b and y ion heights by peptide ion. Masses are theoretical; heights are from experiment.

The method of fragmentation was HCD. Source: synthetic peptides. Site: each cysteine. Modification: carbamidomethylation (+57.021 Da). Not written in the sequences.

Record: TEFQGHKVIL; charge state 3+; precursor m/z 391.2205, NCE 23
132.10 19 y1
231.10 31 b2
245.19 12 y2
333.72 3 y6 2+
378.17 1 b3
397.75 7 y7 2+
414.70 2 b7 2+
464.24 8 b8 2+
471.28 100 y8 2+
472.35 4 y4
520.78 5 b9 2+
535.80 45 y9 2+
609.41 3 y5
666.43 18 y6
794.49 3 y7
828.40 2 b7
927.47 3 b8

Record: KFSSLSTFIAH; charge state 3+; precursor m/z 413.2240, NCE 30
156.08 100 y1
227.11 50 y2
244.14 6 y4 2+
276.17 6 b2
294.66 4 y5 2+
325.68 2 b6 2+
340.20 33 y3
363.20 4 b3
450.23 32 b4
487.27 34 y4
563.32 18 b5
588.31 14 y5
650.35 4 b6
675.35 7 y6
751.40 3 b7

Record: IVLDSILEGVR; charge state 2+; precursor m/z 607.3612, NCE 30
175.12 9 y1
213.16 61 b2
274.19 2 y2
326.24 5 b3
331.21 10 y3
441.27 3 b4
460.25 10 y4
501.28 2 y9 2+
528.30 2 b5
573.34 23 y5
641.39 1 b6
686.42 9 y6
773.45 27 y7
888.48 43 y8
1001.56 100 y9
1100.63 10 y10

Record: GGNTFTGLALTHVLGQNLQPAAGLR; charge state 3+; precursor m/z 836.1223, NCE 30
115.05 2 b2
175.12 12 y1
229.09 9 b3
330.14 17 b4
345.22 9 y3
416.26 5 y4
477.21 2 b5
578.26 2 b6
584.35 100 y6
712.41 31 y7
737.42 13 y14 2+
784.41 2 b16 2+
787.94 7 y15 2+
841.44 3 b17 2+
844.48 8 y16 2+
880.00 10 y17 2+
936.54 6 y18 2+
939.54 13 y9
965.06 27 y19 2+
1015.58 44 y20 2+
1067.60 8 y10
1089.11 20 y21 2+
1124.62 43 y11
1139.64 6 y22 2+
1237.70 37 y12
1336.77 15 y13
1382.74 2 b14
1439.76 2 b15
1473.83 8 y14
1574.88 3 y15

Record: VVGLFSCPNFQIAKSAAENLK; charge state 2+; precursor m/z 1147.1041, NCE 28
147.11 6 y1
199.14 10 b2
256.17 35 b3
369.25 17 b4
374.24 19 y3
503.28 8 y4
516.32 11 b5
574.32 16 y5
732.39 30 y7
763.38 18 b7
765.92 16 y14 2+
845.93 19 y15 2+
860.48 16 y8
889.45 20 y16 2+
931.52 34 y9
962.98 22 y17 2+
1019.52 12 y18 2+
1044.60 13 y10
1048.04 55 y19 2+
1074.05 13 b20 2+
1097.57 6 y20 2+
1121.54 6 b10
1172.66 10 y11
1249.60 6 b11
1362.69 6 b12
1433.72 13 b13
1530.83 100 y14
1690.86 18 y15
1777.89 28 y16
1790.93 6 b17
1924.96 12 y17

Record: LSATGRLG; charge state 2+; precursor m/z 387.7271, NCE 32
201.12 14 b2
252.15 1 y5 2+
272.16 2 b3
345.22 6 y3
402.25 35 y4
430.23 2 b5
503.29 45 y5
574.33 76 y6
661.36 100 y7

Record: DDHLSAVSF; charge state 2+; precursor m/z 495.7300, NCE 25
166.09 80 y1
253.12 100 y2
352.19 1 y3
368.12 9 b3
413.19 7 b8 2+
481.20 17 b4
568.24 11 b5
639.27 46 b6
738.34 78 b7
825.37 33 b8